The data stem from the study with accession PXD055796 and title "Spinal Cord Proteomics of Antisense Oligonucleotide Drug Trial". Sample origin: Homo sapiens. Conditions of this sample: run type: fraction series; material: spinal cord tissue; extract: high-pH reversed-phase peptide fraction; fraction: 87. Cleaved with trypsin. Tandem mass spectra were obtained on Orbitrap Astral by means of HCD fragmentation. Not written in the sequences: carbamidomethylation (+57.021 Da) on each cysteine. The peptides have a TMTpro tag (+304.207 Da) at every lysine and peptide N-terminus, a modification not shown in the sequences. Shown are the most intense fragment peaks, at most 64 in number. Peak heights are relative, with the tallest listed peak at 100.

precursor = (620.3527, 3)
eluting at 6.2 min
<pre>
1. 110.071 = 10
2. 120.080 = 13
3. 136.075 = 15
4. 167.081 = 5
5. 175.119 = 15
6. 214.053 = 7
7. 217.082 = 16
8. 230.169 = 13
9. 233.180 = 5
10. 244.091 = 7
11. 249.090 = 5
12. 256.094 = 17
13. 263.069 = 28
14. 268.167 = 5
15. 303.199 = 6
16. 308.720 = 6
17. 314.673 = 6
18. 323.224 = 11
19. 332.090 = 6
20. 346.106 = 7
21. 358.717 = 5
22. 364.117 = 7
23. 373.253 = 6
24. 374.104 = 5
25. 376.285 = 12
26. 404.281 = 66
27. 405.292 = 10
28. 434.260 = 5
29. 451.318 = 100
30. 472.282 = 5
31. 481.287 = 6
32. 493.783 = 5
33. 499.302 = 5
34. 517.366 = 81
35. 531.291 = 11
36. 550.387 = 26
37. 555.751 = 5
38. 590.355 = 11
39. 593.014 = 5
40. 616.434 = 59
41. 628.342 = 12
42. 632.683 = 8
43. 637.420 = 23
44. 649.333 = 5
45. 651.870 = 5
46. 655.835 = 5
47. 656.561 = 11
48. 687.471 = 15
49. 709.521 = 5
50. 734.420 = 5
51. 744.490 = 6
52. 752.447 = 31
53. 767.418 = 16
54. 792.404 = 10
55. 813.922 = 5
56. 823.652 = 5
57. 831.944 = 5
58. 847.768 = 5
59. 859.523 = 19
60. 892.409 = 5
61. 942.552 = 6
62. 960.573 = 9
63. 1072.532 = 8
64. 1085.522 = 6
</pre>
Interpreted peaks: 451.318 [y1], 550.387 [y2], 637.420 [y3], 752.447 [y4], 404.281 [b1], 517.366 [b2], 616.434 [b3], 687.471 [b4], 744.490 [b5], 859.523 [b6], 960.573 [b7], 942.552 [b7-H2O], 376.285 [a1], 217.082 [DT internal], 244.091 [AGD internal], 249.090 [TM(+15.99) internal], 263.069 [M(+15.99)D internal], 346.106 [DTM(+15.99)-H2O internal], 364.117 [DTM(+15.99) internal]
Leading candidate: VLVAGDTM(+15.99)DSVK
Certainty: 0.99
Next best: none found
Calculated mass: 1858.0367 Da | Explained intensity: 60% | Bond coverage: 11 of 11 | Protein match: AP-2 complex subunit alpha-2 (AP2A2, O94973) | Residues: 154-165 | Protein's organism: Homo sapiens | Neutral mass: 1858.036 Da